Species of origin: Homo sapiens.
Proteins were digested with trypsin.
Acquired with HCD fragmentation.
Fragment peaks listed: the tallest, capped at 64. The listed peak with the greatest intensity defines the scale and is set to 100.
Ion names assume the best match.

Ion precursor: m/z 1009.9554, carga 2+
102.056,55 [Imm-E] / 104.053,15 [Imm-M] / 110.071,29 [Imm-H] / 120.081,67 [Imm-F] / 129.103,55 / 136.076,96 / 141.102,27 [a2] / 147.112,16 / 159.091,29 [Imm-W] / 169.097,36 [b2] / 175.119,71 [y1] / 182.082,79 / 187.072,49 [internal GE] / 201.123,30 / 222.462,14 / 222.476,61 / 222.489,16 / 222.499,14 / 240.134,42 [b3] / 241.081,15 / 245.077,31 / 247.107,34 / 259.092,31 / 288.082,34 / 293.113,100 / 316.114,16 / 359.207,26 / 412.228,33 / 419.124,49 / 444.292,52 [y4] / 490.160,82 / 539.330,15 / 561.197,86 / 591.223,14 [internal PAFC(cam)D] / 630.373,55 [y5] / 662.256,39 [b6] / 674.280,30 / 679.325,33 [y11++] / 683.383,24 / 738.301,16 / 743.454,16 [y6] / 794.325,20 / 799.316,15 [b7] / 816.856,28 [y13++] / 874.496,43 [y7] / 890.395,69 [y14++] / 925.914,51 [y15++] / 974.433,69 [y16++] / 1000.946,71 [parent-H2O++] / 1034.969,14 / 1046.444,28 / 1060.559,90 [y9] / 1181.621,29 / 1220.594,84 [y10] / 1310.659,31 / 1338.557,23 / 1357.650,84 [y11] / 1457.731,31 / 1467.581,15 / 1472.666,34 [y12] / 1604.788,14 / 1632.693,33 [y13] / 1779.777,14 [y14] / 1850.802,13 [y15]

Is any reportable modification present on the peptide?
Yes. To report: carbamidomethylation on C5 and carbamidomethylation on C8.

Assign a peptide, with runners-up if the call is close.
APAFC(cam)DHC(cam)GEMLWGLVR (prob. 0.99)

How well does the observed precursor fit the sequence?
The computed m/z is 1009.9553; the error is therefore +0.1 ppm.